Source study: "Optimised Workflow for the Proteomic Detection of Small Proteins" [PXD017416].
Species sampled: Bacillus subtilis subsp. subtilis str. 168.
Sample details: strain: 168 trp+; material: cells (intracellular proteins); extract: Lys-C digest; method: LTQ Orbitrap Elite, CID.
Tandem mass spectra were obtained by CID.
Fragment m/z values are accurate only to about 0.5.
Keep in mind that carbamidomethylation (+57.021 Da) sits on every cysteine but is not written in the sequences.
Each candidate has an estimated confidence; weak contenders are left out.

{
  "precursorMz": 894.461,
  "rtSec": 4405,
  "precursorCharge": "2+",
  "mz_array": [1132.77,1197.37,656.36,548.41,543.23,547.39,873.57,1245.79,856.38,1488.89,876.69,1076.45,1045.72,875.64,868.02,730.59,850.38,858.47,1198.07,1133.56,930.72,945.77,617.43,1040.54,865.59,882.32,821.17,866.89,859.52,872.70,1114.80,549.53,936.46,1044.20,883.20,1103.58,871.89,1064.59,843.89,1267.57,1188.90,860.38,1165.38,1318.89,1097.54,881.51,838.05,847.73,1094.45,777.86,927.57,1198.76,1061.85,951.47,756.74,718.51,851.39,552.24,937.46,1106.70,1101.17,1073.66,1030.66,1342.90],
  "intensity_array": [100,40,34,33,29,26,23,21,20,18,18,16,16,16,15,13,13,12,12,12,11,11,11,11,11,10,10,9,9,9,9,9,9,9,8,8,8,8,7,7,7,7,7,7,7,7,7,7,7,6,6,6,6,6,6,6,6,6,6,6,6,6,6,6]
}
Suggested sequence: (+26)-ICDQISDSILDEILK (good)
Monoisotopic mass: 1786.9023 Da; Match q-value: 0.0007; From protein: S-adenosylmethionine synthase (metK, P54419); Taxon: Bacillus subtilis; Residues whose order the peaks leave open: I1-C2, D3-Q4, S8-I9, D11-K15
Fragment matches: y10 1132.77; b5 656.36; b4 543.23; y11 1245.79; y13 1488.89; y9 1045.72; y6 730.59; b7 858.47; y8 930.72; y5 617.43; b9-H2O 1040.54; b8-H2O 927.57; a9 1030.66